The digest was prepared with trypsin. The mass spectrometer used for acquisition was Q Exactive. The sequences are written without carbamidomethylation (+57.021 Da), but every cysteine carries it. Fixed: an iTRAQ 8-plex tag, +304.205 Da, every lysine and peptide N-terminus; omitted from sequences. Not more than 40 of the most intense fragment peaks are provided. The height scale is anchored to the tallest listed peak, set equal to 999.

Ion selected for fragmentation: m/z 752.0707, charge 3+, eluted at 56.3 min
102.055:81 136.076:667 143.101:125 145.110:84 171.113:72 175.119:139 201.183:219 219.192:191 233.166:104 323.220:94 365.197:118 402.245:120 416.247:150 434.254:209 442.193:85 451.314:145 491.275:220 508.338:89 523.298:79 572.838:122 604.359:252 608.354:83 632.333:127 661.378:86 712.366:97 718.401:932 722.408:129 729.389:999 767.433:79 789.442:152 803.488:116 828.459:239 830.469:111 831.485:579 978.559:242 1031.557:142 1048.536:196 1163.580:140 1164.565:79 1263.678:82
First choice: EGINIFLDGYVPTENLR [0.99]
PTMs: only the fixed ones
Molecular formula: C95[13C]7H160N25[15N]O31
Share of listed intensity explained: 72%
Bonds covered: 14 of 16
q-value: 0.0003
Measured neutral mass: 2253.190 Da
Residues the ladder does not order: T13-E14, N15-L16
Fragment assignments:
102.055 81 imm. E
136.076 667 imm. Y
143.101 125 unassigned
145.110 84 unassigned
171.113 72 internal GI
175.119 139 y1+
201.183 219 unassigned
219.192 191 unassigned
233.166 104 unassigned
323.220 94 unassigned
365.197 118 y6++
402.245 120 y3+
416.247 150 unassigned
434.254 209 b1+
442.193 85 internal PTEN
451.314 145 unassigned
491.275 220 b2+
508.338 89 unassigned
523.298 79 unassigned
572.838 122 unassigned
604.359 252 b3+
608.354 83 unassigned
632.333 127 y5+
661.378 86 unassigned
712.366 97 y12++
718.401 932 b4+
722.408 129 unassigned
729.389 999 y6+
767.433 79 unassigned
789.442 152 unassigned
803.488 116 a5+
828.459 239 y7+
830.469 111 unassigned
831.485 579 b5+
978.559 242 b6+
1031.557 142 unassigned
1048.536 196 y9+
1163.580 140 y10+
1164.565 79 unassigned
1263.678 82 b9+